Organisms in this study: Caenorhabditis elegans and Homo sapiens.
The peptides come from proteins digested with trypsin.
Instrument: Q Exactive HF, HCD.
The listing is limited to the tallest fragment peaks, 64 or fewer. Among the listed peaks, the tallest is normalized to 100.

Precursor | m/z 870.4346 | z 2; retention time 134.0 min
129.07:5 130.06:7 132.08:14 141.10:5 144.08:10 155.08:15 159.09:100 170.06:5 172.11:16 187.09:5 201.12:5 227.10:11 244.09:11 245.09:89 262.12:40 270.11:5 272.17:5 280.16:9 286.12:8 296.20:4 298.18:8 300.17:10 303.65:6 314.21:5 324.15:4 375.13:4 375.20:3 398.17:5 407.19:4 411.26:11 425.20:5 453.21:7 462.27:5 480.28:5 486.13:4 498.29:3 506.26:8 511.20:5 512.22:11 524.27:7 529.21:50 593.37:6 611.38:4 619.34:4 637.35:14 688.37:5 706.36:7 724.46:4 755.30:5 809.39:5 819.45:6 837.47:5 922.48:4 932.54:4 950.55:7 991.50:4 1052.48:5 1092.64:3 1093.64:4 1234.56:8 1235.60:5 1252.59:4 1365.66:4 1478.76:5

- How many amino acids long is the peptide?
  Length: 17 residues.

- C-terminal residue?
  Glycine, G.

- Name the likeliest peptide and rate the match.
  1. GADPGMPEPTVLSLLWG (prob. 99%)

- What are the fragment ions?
  b2 (129.07), imm W (159.09), b3 (244.09), y2 (262.12), int DPG (270.11), int PTV-H2O (280.16), int PGM (286.12), int TVL-H2O (296.20), int PTV (298.18), int TVL (314.21), int PEP (324.15), y3 (375.20), b5 (398.17), int PTVL (411.26), int PEPT (425.20), int PTVLS (498.29), b6-H2O (511.20), int PGMPE (512.22), int PEPTV (524.27), b6 (529.21), int PTVLSL (611.38), int PEPTVL (637.35), b8 (755.30), b11 (1052.48), b13-H2O (1234.56), b13 (1252.59), b14 (1365.66), b15 (1478.76)